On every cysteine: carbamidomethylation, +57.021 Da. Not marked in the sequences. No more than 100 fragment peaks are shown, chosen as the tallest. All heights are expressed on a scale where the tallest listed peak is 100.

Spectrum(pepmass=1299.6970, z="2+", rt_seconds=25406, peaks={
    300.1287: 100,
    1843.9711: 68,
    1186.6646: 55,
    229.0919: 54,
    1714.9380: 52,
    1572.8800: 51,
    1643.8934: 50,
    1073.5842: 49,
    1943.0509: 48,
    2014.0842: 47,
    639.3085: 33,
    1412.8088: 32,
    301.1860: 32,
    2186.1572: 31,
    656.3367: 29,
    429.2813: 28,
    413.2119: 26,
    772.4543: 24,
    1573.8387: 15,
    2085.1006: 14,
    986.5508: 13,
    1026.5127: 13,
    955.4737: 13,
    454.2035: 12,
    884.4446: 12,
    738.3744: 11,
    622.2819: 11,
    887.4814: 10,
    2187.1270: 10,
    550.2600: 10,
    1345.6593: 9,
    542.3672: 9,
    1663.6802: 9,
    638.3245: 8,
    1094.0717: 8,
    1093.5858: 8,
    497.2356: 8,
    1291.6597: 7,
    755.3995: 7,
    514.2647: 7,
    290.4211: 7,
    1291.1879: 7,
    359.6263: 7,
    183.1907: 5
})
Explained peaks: y3+ +GPK at 301.1860 | y4+ +K at 429.2813 | y5+ +I at 542.3672 | y7+ +ET at 772.4543 | y8+ +D at 887.4814 | y9+ +V at 986.5508 | y10+ +S at 1073.5842 | y11+ +L at 1186.6646 | y13+ +LI at 1412.8088 | y14+ +C at 1572.8800 | y15+ +A at 1643.8934 | y16+ +A at 1714.9380 | y17+ +E at 1843.9711 | y18+ +V at 1943.0509 | y19+ +A at 2014.0842 | y20+ +A at 2085.1006 | y21+ +T at 2186.1572 | y21++ at 1093.5858 | b2+ +NN at 229.0919 | b3+ +A at 300.1287 | b4+ +I at 413.2119 | b5+ +T at 514.2647 | b7+ +AA at 656.3367 | b8+ +V at 755.3995 | b9+ +E at 884.4446 | b10+ +A at 955.4737 | b11+ +A at 1026.5127 | b5-NH3+ at 497.2356 | b7-H2O+ at 638.3245 | b7-NH3+ at 639.3085 | b8-NH3+ at 738.3744 | p-NH3++ at 1291.1879
Peptide call: NNAITAAVEAACLILSVDETIKGPK
Certainty: secure, 99%
Lower-ranked matches: none found
PTMs: only the fixed ones
Chemical formula: C112H192N30O38S
Mass error: +2.3 ppm
Share of listed intensity explained: 90%
Backbone bonds with an ion: 19 of 24
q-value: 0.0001
Precursor neutral mass: 2597.379 Da

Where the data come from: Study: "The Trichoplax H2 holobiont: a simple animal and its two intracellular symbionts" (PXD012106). Species sampled: Trichoplax sp. H2. Sample details: material: whole animals. The digestion used trypsin. The instrument was Q Exactive, and the fragmentation method was HCD.